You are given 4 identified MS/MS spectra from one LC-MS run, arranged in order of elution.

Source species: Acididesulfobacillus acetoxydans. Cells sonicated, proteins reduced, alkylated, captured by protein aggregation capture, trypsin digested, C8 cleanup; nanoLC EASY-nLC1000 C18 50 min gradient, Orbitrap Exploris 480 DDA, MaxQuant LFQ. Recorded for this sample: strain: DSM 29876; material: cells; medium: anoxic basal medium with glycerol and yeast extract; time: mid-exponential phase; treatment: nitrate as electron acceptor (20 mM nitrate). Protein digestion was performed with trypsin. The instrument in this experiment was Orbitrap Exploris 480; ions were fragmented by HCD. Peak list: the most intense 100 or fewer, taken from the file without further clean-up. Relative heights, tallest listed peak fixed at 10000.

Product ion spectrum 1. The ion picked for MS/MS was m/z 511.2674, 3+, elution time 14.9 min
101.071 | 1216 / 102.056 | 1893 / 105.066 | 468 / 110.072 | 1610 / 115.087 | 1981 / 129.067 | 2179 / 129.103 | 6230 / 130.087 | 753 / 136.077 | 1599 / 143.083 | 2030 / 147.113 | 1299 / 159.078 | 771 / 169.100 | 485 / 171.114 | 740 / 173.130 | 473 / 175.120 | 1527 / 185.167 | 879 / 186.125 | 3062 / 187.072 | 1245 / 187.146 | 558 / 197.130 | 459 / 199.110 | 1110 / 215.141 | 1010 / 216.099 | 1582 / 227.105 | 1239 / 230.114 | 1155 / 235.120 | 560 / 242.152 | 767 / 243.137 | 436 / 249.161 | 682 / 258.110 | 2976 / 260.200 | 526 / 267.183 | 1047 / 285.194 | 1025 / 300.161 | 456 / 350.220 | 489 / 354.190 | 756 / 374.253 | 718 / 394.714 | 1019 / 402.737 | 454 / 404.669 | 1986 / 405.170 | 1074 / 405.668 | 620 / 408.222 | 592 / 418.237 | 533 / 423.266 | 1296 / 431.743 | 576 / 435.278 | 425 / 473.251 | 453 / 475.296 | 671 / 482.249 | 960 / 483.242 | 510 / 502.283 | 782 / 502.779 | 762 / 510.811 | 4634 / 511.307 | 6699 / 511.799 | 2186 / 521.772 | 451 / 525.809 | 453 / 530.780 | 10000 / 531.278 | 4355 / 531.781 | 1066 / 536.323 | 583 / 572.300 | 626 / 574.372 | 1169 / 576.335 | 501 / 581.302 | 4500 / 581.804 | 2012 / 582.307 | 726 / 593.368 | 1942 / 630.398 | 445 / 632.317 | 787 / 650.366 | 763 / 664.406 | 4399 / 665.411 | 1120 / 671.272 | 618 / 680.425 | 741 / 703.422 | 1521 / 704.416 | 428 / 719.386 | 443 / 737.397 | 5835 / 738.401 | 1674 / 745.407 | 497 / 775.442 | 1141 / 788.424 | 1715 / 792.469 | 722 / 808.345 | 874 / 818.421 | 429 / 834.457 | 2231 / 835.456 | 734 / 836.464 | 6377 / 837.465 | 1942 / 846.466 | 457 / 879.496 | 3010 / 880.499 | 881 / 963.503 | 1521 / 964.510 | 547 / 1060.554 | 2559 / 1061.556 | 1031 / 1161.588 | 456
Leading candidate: AGEITPEMETVAKR - 99%
Measured neutral mass: 1530.780 Da
Peak assignments:
530.780 → y9 2+
581.302 → y10 2+
531.278 → y9 2+ isotope
258.110 → b3
1060.554 → y9
834.457 → y7
129.067 → b2
581.804 → y10 2+ isotope
102.056 → imm E
175.120 → y1
703.422 → y6
963.503 → y8
101.071 → a2
574.372 → y5
230.114 → a3
531.781 → y9 2+ 2nd isotope
1061.556 → y9 isotope
482.249 → y8 2+
835.456 → y7 isotope
582.307 → y10 2+ 2nd isotope
374.253 → y3
572.300 → y10-H2O 2+
964.510 → y8 isotope
1161.588 → y10
473.251 → y8-H2O 2+
521.772 → y9-H2O 2+
Apparently also in the isolation window: AASQAGIYIK, 2+, precursor 511.29. Ions: b2 143.083, y1 147.113, y2 260.200, y3 423.266, y5 593.368, y6 664.406, y7 792.469, y8 879.496

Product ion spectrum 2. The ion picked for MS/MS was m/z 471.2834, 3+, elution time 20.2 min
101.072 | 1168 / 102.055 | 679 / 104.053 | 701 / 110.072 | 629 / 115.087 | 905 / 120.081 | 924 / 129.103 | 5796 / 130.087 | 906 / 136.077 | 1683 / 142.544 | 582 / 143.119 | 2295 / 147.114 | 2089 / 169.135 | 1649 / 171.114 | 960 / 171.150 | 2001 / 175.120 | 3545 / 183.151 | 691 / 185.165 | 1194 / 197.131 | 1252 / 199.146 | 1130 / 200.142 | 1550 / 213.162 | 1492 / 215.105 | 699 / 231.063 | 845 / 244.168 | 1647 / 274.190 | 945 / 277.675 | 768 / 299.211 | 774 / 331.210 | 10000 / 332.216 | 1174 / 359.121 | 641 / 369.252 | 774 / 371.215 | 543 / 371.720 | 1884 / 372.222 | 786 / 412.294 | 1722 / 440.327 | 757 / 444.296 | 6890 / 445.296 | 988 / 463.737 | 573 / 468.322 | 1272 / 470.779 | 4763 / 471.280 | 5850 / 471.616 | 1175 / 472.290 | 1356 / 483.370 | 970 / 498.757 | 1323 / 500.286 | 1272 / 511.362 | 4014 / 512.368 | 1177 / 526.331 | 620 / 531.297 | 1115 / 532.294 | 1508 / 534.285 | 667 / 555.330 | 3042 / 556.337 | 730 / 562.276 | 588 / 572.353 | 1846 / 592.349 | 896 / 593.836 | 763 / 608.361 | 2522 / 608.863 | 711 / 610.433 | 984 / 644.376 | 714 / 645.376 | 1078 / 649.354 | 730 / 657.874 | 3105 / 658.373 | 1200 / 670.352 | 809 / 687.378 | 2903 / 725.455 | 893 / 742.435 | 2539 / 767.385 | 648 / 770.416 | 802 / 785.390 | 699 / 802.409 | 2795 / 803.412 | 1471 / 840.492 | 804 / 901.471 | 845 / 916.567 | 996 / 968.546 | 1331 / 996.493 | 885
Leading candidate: AKVLVVDDQLGVR - 98%
Measured neutral mass: 1410.828 Da
Peak assignments:
331.210 → y3
444.296 → y4
471.280 → prec 3+
511.362 → b5
175.120 → y1
555.330 → y5-NH3
687.378 → y6
802.409 → y7
143.119 → internal LG-CO
171.150 → internal VV-CO
572.353 → y5
412.294 → b4
200.142 → b2
213.162 → internal VL
803.412 → y7 isotope
968.546 → b9
185.165 → internal VL-CO
512.368 → b5 isotope
471.616 → prec 3+ isotope
332.216 → y3 isotope
101.072 → imm Q
199.146 → internal VV
445.296 → y4 isotope
610.433 → b6
483.370 → a5
171.114 → internal LG
274.190 → y2
725.455 → b7
901.471 → y8
231.063 → internal DD
670.352 → y6-NH3
840.492 → b8
299.211 → b3
440.327 → internal KVLV
556.337 → y5-NH3 isotope
215.105 → internal VD
785.390 → y7-NH3
359.121 → internal DDQ

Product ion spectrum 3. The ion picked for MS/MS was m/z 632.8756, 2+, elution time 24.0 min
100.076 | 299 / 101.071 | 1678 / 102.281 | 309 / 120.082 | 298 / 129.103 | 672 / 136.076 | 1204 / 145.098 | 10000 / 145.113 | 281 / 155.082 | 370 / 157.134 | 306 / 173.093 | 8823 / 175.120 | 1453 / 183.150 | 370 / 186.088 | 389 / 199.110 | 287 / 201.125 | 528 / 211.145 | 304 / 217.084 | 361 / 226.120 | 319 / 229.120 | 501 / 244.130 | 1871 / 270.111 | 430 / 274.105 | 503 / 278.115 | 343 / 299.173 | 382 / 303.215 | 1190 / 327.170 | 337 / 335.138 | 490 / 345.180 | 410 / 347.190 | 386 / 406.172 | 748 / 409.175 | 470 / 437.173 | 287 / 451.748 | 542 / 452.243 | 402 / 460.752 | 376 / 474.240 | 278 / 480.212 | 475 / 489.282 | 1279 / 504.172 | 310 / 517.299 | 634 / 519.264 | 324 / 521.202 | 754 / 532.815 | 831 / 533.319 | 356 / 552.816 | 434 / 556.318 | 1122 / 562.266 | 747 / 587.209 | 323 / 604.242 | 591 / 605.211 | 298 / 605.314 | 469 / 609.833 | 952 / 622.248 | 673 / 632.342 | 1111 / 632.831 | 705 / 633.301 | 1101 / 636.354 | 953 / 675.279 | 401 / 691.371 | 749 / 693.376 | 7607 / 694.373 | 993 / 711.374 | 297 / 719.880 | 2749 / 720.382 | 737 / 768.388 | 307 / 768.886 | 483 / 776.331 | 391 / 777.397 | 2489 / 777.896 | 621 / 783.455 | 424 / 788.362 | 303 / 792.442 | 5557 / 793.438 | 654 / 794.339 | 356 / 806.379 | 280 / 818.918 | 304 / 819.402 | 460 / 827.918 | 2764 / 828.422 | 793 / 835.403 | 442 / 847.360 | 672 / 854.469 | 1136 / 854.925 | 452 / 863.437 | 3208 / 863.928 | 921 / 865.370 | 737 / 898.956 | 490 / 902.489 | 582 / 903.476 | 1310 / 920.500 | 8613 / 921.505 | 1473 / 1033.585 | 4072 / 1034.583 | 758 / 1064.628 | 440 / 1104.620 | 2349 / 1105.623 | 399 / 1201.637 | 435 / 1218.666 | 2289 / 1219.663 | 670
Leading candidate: VTPLANLPAVNR - 90%
Measured neutral mass: 1263.737 Da
Peak assignments:
175.120 → y1
556.318 → y5
532.815 → y10 2+
201.125 → b2
1064.628 → y10
783.455 → y7
533.319 → y10 2+ isotope
Apparently also in the isolation window: TAATDGYNAIQVGFGEKR, 3+, precursor 633.32. Ions: b2 173.093, b3 244.130, y2 303.215, b4 345.180, y4 489.282, y5 636.354, y6 693.376, y7 792.442, b8 794.339, b9 865.370, y8 920.500, y9 1033.585, y10 1104.620, y11 1218.666

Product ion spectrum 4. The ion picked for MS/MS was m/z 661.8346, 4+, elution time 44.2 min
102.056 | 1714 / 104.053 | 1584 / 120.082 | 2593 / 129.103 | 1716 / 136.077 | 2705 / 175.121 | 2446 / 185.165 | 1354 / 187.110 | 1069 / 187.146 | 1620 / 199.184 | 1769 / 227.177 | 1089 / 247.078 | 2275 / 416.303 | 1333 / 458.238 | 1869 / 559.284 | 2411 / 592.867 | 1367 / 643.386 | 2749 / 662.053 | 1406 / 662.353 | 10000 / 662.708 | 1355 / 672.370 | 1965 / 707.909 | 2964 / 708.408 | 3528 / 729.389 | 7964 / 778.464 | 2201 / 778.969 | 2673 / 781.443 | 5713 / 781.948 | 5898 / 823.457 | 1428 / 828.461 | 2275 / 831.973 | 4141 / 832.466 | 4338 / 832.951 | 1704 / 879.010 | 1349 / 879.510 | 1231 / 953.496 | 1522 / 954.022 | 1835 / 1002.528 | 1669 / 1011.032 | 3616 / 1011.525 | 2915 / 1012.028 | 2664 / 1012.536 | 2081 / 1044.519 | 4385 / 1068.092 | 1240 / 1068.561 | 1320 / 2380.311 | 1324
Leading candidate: MDYTIDNETFETLAREIADLKR - 90%
Measured neutral mass: 2643.309 Da
Peak assignments:
781.948 → y13 2+ isotope
781.443 → y13 2+
831.973 → y14 2+
1011.032 → y17 2+
708.408 → y12 2+ isotope
707.909 → y12 2+
1011.525 → y17 2+ isotope
643.386 → y11 2+
136.077 → imm Y
1012.028 → y17 2+ 2nd isotope
120.082 → imm F
175.121 → y1
247.078 → b2
1012.536 → y17 2+ 3rd isotope
102.056 → imm E
1002.528 → y17-NH3 2+
104.053 → imm M
823.457 → y14-NH3 2+
592.867 → y10 2+
416.303 → y3